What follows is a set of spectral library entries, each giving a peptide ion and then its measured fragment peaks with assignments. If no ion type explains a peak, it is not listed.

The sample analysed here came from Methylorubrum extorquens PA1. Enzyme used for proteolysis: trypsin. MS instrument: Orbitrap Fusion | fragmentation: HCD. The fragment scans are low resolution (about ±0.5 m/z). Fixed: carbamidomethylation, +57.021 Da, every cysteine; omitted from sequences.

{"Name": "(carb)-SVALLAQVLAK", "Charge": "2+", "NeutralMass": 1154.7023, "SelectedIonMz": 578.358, "mz": [129.1,131.2,147.1,212.3,218.2,230.1,301.1,412.3,414.2,415.1,430.2,509.4,527.5,558.5,629.5,630.4,742.6,743.6,825.6,926.5], "relInt": [220,128,343,446,310,447,1000,112,650,106,207,93,281,111,941,142,711,125,147,222], "annotation": ["y1-H2O","b1","y1","b2-H2O","y2","b2","b3","y4-H2O","b4","b4+i","y4","b5-H2O","b5","y5","y6","y6+i","y7","y7+i","b8","y9"]}
ID confidence: 0.90

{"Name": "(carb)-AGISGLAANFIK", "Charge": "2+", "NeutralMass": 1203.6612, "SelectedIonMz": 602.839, "mz": [115.1,120.2,129.2,147.2,172.2,257.1,260.2,285.1,372.2,407.3,411.2,429.3,504.3,514.4,517.3,521.3,542.3,592.5,663.5,664.5,776.5,833.5,834.7,902.6,903.7,920.6,921.6,1090.7], "relInt": [105,66,59,159,230,701,166,655,137,93,276,70,41,32,34,116,89,267,491,81,69,492,116,79,45,1000,263,54], "annotation": ["b1","imm(F)","y1-H2O","y1","b2","a3","y2","b3","b4","y3","b5-H2O","b5","y4-NH3","a6","y10(2+)","y4","b6","y5","y6","y6+i","y7","y8","y8+i","y9-H2O","y9-H2O+i","y9","y9+i","y11"]}
ID confidence: 0.90

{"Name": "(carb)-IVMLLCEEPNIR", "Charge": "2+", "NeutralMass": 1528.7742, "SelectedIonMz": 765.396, "mz": [129.2,157.1,175.2,256.1,359.2,387.2,388.2,499.3,628.4,638.0,757.6,758.4,917.5,1030.6,1031.6,1032.6], "relInt": [191,309,190,850,88,614,207,1000,206,88,234,134,396,266,407,79], "annotation": ["a1","b1","y1","b2","a3","b3","b3+i","y4","y5","y10(2+)","y6","y6+i","y7","y8","b8","b8+i"]}
ID confidence: 0.90

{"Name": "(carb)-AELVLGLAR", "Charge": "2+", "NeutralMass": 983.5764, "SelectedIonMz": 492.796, "mz": [115.2,157.1,175.1,229.1,244.0,246.1,329.1,342.2,357.1,358.2,359.2,399.2,416.3,417.2,456.2,457.2,529.4,530.3,569.3,628.4,629.5,741.6,742.7,870.5], "relInt": [187,29,122,50,515,92,168,35,736,79,132,30,773,90,277,90,1000,176,28,528,131,244,52,42], "annotation": ["b1","y1-H2O","y1","y2-NH3","b2","y2","a3","y3-NH3","b3","b3+i","y3","y4-NH3","y4","y4+i","b4","b4+i","y5","y5+i","b5","y6","y6+i","y7","y7+i","y8"]}
ID confidence: 0.85